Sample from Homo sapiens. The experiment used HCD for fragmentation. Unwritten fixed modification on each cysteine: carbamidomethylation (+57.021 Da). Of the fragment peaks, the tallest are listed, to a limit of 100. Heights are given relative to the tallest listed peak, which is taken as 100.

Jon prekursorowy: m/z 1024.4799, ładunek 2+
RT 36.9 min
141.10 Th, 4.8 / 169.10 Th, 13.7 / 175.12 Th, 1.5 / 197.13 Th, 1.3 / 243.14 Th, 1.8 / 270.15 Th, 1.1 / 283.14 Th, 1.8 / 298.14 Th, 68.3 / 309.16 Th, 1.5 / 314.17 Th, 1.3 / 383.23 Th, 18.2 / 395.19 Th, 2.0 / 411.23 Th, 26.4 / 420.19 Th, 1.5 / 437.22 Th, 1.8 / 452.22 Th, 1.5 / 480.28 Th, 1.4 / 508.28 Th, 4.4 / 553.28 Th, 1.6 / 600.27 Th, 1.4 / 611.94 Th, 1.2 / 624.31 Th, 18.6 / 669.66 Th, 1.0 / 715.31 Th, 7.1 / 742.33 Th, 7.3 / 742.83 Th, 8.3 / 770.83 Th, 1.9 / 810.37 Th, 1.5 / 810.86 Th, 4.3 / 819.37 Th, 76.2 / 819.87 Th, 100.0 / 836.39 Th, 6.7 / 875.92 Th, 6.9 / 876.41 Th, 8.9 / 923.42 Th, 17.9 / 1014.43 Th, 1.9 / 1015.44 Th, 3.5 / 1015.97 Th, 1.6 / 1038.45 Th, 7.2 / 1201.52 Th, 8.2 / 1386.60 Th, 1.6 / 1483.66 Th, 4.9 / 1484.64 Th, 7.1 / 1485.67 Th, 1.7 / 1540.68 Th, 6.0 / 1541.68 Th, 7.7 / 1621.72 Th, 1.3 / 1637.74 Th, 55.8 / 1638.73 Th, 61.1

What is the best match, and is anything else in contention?
PAEIPGPGQYDSPDANTYR, probability 99%

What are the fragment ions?
a2 141.10 | b2 169.10 | y1 175.12 | internal EI 243.14 | a3 270.15 | internal PGQ 283.14 | b3 298.14 | internal PGPG 309.16 | internal AEI 314.17 | a4 383.23 | b4 411.23 | internal PGPGQ 437.22 | a5 480.28 | b5 508.28 | y4 553.28 | y5 624.31 | y13(2+) 742.33 | y13(2+)+i 742.83 | y14(2+) 770.83 | y15-H2O(2+) 810.37 | y15-NH3(2+) 810.86 | y15(2+) 819.37 | y15(2+)+i 819.87 | y7 836.39 | y16(2+) 875.92 | y16(2+)+i 876.41 | y8 923.42 | prec-NH3(2+) 1015.97 | y9 1038.45 | y10 1201.52 | y12 1386.60 | y13 1483.66 | y14 1540.68 | y14+i 1541.68 | y15 1637.74 | y15+i 1638.73